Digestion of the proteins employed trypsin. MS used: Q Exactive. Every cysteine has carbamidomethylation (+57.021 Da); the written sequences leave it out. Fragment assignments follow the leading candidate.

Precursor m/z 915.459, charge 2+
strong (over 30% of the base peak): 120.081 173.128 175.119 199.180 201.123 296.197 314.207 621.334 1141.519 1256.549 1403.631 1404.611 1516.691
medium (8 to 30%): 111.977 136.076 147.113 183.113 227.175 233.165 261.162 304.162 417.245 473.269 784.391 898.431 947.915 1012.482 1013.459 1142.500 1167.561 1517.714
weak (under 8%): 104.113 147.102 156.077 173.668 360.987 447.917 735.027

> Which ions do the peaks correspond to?
296.197 [b3-H2O]; 1256.549 [y10]; 1403.631 [y11]; 201.123 [b2]; 1141.519 [y9]; 120.081 [F immonium]; 621.334 [y5]; 314.207 [b3]; 199.180 [internal IL-CO]; 1516.691 [y12]; 173.128 [a2]; 175.119 [y1]; 1012.482 [y8]; 898.431 [y7]; 227.175 [internal IL]; 136.076 [Y immonium]; 304.162 [y2]; 183.113 [b2-H2O]; 417.245 [y3]; 784.391 [y6]

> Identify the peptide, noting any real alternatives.
ISILFDENNYGFIER (99%)

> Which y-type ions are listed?
y1, y2, y3, y5, y6, y7, y8, y9, y10, y11 and y12.

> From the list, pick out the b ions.
b2 and b3.

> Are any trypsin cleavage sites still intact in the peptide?
No missed cleavages.

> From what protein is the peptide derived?
PDZ domain-containing protein (TPE_1004, S5ZTN6, Treponema pedis), residues 333 to 347.